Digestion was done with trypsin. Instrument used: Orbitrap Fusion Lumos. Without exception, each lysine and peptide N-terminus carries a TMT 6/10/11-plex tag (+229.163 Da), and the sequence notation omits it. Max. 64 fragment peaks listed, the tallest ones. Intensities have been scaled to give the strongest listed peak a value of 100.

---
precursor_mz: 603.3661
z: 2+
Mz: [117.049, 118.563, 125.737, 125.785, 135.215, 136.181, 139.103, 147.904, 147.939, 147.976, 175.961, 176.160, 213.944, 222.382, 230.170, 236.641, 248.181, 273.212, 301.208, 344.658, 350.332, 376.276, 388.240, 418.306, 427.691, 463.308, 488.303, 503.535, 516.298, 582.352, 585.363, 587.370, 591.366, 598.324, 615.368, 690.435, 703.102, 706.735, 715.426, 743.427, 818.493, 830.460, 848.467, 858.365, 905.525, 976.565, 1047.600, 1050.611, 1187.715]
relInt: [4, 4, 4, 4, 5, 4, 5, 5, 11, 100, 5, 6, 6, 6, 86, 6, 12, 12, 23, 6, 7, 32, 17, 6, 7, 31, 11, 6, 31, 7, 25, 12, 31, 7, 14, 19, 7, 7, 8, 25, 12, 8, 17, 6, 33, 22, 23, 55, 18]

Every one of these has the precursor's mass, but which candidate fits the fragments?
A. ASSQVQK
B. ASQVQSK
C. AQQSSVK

B, sequence ASQVQSK. Matched ions (b and y): 6 for A, 12 for B and 4 for C.

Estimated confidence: secure
Ions assigned: y1+ at 376.28; y2+ at 463.31; y3+ at 591.37; y4+ at 690.44; y5+ at 818.49; y6+ at 905.53; b1+ at 301.21; b2+ at 388.24; b3+ at 516.30; b4+ at 615.37; b5+ at 743.43; b6+ at 830.46; a1+ at 273.21; a3+ at 488.30; a4+ at 587.37; a5+ at 715.43; cleaved tag at 230.17